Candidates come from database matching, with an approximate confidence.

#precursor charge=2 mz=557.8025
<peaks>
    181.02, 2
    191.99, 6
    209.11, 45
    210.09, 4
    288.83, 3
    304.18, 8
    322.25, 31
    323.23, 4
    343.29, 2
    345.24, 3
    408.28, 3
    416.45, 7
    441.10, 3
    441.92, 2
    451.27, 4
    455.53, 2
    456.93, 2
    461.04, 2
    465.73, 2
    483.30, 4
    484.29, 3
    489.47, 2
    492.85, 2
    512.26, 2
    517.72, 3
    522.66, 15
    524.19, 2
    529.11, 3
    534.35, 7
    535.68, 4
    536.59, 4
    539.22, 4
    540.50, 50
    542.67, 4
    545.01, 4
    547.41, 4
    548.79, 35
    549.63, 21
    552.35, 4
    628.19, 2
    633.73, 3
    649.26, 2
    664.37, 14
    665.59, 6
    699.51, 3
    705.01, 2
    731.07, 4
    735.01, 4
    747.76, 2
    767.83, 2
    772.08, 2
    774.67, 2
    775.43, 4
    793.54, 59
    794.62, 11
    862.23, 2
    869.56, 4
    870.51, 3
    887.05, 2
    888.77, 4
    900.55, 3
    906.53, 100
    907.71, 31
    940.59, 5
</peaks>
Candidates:
1) AHIETFAVAR, 99%
Modified residues: none
Calculated mass: 1113.5931 Da
Precursor error: -2.4 ppm
Share of listed intensity explained: 67%
Bond coverage: 9 of 9
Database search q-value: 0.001
Observed mass: 1113.590 Da
Cleavage: one end was not made by the enzyme
Peak labels:
<peaks>
    181.02, 2 ?
    191.99, 6 ?
    209.11, 45 b(2)
    210.09, 4 ?
    288.83, 3 ?
    304.18, 8 b(3)-18
    322.25, 31 b(3)
    323.23, 4 ?
    343.29, 2 ?
    345.24, 3 y(3)
    408.28, 3 ?
    416.45, 7 y(4)
    441.10, 3 ?
    441.92, 2 ?
    451.27, 4 b(4)
    455.53, 2 ?
    456.93, 2 ?
    461.04, 2 ?
    465.73, 2 ?
    483.30, 4 ?
    484.29, 3 ?
    489.47, 2 ?
    492.85, 2 ?
    512.26, 2 ?
    517.72, 3 ?
    522.66, 15 y(9)^2
    524.19, 2 ?
    529.11, 3 ?
    534.35, 7 b(5)-18
    535.68, 4 ?
    536.59, 4 ?
    539.22, 4 ?
    540.50, 50 ?
    542.67, 4 ?
    545.01, 4 ?
    547.41, 4 ?
    548.79, 35 parent-18^2
    549.63, 21 ?
    552.35, 4 b(5)
    628.19, 2 ?
    633.73, 3 ?
    649.26, 2 ?
    664.37, 14 y(6)
    665.59, 6 ?
    699.51, 3 b(6)
    705.01, 2 ?
    731.07, 4 ?
    735.01, 4 ?
    747.76, 2 ?
    767.83, 2 ?
    772.08, 2 ?
    774.67, 2 ?
    775.43, 4 y(7)-18
    793.54, 59 y(7)
    794.62, 11 y(7) isotope
    862.23, 2 ?
    869.56, 4 b(8)
    870.51, 3 b(8) isotope
    887.05, 2 ?
    888.77, 4 ?
    900.55, 3 ?
    906.53, 100 y(8)
    907.71, 31 y(8) isotope
    940.59, 5 b(9)
</peaks>

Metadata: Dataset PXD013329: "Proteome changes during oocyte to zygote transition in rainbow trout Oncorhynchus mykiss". Species sampled: Oncorhynchus mykiss. Sample details: material: egg; extract: 1% SDS lysate, in-gel trypsin digest. The protein sample was treated with trypsin for digestion. Instrument: LTQ Orbitrap Elite, CID. Fragment masses are of low resolution, good to about 0.5 m/z.